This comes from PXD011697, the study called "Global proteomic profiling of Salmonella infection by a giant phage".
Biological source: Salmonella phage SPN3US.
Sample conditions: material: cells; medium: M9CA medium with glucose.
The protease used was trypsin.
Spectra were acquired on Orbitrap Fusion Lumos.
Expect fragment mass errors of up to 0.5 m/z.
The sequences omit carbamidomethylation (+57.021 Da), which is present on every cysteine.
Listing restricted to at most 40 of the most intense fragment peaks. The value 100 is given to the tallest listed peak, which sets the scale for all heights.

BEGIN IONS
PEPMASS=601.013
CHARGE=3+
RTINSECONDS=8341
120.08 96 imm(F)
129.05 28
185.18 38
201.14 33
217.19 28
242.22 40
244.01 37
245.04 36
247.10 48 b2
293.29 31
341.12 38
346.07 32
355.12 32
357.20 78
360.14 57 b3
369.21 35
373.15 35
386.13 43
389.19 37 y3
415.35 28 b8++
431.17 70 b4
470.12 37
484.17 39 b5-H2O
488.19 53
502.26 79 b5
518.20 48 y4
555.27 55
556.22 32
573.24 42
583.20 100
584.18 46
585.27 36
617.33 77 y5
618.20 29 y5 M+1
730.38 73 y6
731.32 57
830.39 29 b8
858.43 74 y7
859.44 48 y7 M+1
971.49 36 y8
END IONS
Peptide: [Acetyl]-FGLAATQVLQLVETLR, fairly high
Mods: acetylation on the N-terminus; Molecular formula: C82H137N21O24; Theoretical neutral mass: 1800.0145 Da; Share of listed intensity explained: 46%; Bond coverage: 10 of 15; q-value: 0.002; Neutral mass: 1800.017 Da